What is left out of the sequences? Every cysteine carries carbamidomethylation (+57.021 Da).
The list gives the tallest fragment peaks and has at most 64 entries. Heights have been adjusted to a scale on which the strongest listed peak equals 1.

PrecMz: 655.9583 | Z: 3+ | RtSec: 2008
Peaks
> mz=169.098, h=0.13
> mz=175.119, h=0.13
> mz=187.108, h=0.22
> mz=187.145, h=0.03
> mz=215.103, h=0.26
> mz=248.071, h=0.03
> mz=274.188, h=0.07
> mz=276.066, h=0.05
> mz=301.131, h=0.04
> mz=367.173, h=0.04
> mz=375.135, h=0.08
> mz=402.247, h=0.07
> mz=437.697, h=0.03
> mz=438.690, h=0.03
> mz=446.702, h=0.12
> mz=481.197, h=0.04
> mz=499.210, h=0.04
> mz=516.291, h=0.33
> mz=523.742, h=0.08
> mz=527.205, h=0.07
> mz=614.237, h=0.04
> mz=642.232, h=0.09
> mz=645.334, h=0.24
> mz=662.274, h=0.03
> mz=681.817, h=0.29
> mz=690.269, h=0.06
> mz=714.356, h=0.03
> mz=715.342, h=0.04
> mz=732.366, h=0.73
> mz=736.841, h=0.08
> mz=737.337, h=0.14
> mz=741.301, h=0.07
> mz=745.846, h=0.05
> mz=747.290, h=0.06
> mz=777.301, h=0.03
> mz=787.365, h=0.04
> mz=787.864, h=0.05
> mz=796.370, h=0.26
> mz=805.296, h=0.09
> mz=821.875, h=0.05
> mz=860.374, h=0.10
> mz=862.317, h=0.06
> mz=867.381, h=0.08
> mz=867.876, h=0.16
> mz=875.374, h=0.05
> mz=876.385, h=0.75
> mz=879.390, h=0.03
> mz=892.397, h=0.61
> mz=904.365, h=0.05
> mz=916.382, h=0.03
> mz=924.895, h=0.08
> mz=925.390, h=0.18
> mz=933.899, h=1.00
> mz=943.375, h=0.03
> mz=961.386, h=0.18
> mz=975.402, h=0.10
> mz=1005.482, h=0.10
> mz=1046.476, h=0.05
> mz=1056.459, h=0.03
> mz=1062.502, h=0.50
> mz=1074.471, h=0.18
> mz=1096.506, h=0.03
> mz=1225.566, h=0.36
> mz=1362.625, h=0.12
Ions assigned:
- y1, 175.119
- a2, 187.108
- b2, 215.103
- int. CS, 248.071
- y2, 274.188
- int. DC, 276.066
- int. HY, 301.131
- int. TQH, 367.173
- b3, 375.135
- y3, 402.247
- y7-H2O++, 437.697
- y7++, 446.702
- b8++, 481.197
- y4, 516.291
- int. CTQH, 527.205
- y5, 645.334
- y11++, 681.817
- y6-H2O, 714.356
- y6-NH3, 715.342
- y6, 732.366
- y12-H2O++, 736.841
- y12-NH3++, 737.337
- b6, 741.301
- y12++, 745.846
- y13-H2O++, 787.365
- y13-NH3++, 787.864
- y13++, 796.370
- y14-H2O++, 867.381
- y14-NH3++, 867.876
- y7-NH3, 875.374
- y14++, 876.385
- y7, 892.397
- b7, 904.365
- y15-H2O++, 924.895
- y15-NH3++, 925.390
- y15++, 933.899
- b8-H2O, 943.375
- b8, 961.386
- y8, 1005.482
- a9, 1046.476
- b9-H2O, 1056.459
- y9, 1062.502
- b9, 1074.471
- y10, 1225.566
- y11, 1362.625
Putative peptide: VDCTQHYGLCSENQVR
P(correct): 99%
PTMs: only the fixed ones | Chemical formula: C79H124N26O29S2 | Monoisotopic mass: 1964.8469 Da | Explained intensity: 88% | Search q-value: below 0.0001 | Neutral mass: 1964.853 Da | Order not shown by the fragments: none

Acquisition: Taxon: Cricetulus griseus. Experimental condition: strain: CHO-K1GS (non-antibody producing); material: cell pellet; medium: CD FortiCHO with 4 mM L-glutamine; treatment: cycloheximide before harvest; dose: 100 µg/ml for 5 min; time: 96 h (exponential phase). Digest: trypsin. Tandem mass spectra were obtained on Orbitrap Eclipse by means of HCD fragmentation.